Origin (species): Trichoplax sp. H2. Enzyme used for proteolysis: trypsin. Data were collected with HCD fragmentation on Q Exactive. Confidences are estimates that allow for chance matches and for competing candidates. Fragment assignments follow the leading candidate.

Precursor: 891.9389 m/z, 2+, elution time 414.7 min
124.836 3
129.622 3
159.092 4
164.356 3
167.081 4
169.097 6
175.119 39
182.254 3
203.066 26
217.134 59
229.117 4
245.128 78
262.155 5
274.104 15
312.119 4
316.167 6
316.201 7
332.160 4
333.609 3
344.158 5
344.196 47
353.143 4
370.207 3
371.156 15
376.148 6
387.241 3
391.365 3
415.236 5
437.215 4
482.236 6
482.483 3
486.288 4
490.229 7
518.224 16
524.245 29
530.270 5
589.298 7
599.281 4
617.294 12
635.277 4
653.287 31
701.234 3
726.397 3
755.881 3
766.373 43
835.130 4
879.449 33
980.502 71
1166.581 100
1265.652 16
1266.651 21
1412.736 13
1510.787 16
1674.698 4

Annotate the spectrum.
159.092 is imm(W), 169.097 is int(AP), 175.119 is y1, 203.066 is b2, 217.134 is int(PF-28), 245.128 is int(PF), 274.104 is b3, 316.167 is int(APF), 344.196 is int(PFV), 353.143 is b4-18, 371.156 is b4, 415.236 is int(APFV), 437.215 is y3, 490.229 is a5, 518.224 is b5, 524.245 is y4, 589.298 is a6, 599.281 is b6-18, 617.294 is b6, 635.277 is y5-18, 653.287 is y5, 766.373 is y6, 879.449 is y7, 980.502 is y8, 1166.581 is y9, 1265.652 is y10, 1266.651 is y10 isotope

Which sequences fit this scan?
SDAPFVWTLIESFDR, probability 99%

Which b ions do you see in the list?
b2, b3, b4, b5 and b6.